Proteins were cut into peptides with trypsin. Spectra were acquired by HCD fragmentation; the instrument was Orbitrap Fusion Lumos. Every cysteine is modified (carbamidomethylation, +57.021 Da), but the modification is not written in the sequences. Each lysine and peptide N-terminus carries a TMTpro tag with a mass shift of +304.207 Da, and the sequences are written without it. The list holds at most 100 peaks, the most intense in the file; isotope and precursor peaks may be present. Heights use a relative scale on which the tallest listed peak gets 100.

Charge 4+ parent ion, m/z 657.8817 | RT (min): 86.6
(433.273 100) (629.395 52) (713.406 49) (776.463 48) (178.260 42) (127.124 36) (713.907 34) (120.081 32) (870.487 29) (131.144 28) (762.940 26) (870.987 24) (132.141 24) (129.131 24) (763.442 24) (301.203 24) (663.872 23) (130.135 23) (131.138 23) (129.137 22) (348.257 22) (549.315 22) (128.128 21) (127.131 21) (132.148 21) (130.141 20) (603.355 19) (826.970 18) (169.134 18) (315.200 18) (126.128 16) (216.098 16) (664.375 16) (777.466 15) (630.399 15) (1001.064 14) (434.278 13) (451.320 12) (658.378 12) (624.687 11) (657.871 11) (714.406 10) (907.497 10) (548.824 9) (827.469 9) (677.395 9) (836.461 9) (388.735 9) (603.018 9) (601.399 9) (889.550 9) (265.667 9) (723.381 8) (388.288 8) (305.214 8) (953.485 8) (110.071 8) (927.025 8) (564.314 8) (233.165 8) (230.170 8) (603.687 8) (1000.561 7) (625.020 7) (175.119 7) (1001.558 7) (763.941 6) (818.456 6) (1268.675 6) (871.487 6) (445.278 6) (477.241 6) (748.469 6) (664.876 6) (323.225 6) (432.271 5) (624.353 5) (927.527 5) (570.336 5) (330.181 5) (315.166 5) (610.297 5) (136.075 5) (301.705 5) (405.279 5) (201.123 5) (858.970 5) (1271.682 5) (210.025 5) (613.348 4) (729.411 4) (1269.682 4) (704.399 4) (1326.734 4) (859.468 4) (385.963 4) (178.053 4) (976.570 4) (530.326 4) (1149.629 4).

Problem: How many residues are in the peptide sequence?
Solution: Its length is 17 residues.

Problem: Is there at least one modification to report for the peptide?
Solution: No, there is none to report.

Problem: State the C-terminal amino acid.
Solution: Arginine [R].

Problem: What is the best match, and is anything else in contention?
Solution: QPVFISQVVTEKDFLNR
Reliability: 99%
Close rivals: none

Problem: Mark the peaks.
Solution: 120.081 -> imm. F, 126.128 -> tag reporter, 127.124 -> tag reporter, 127.131 -> tag reporter, 128.128 -> tag reporter, 129.131 -> tag reporter, 129.137 -> tag reporter, 130.135 -> tag reporter, 130.141 -> tag reporter, 131.138 -> tag reporter, 131.144 -> tag reporter, 132.141 -> tag reporter, 132.148 -> tag reporter, 175.119 -> y1, 201.123 -> internal IS, 216.098 -> internal SQ, 305.214 -> whole tag, 315.166 -> internal SQV, 405.279 -> a1, 433.273 -> b1, 434.278 -> b1 isotope, 530.326 -> b2, 548.824 -> y6^2+, 549.315 -> y4, 601.399 -> a3, 613.348 -> y7^2+, 629.395 -> b3, 630.399 -> b3 isotope, 663.872 -> y8^2+, 664.375 -> y8^2+ isotope, 664.876 -> y8^2+ 2nd isotope, 704.399 -> y9-H2O^2+, 713.406 -> y9^2+, 713.907 -> y9^2+ isotope, 714.406 -> y9^2+ 2nd isotope, 748.469 -> a4, 762.940 -> y10^2+, 763.442 -> y10^2+ isotope, 763.941 -> y10^2+ 2nd isotope, 776.463 -> b4, 777.466 -> b4 isotope, 818.456 -> y11-NH3^2+, 826.970 -> y11^2+, 827.469 -> y11^2+ isotope, 870.487 -> y12^2+, 870.987 -> y12^2+ isotope, 871.487 -> y12^2+ 2nd isotope, 889.550 -> b5, 927.025 -> y13^2+, 927.527 -> y13^2+ isotope, 1000.561 -> y14^2+, 1001.064 -> y14^2+ isotope, 1001.558 -> y14^2+ 2nd isotope, 1326.734 -> y8

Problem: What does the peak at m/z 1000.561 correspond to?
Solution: Identity of m/z 1000.561: y14^2+ - the last 14 residues (FISQVVTEKDFLNR), charge 2+.

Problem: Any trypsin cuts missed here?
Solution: Count: 1. Location: after K12.

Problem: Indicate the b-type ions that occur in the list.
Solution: b1, b2, b3, b4 and b5.

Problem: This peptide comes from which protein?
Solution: Protein transport protein Sec31A (Sec31a, Q3UPL0), residues 424 to 440.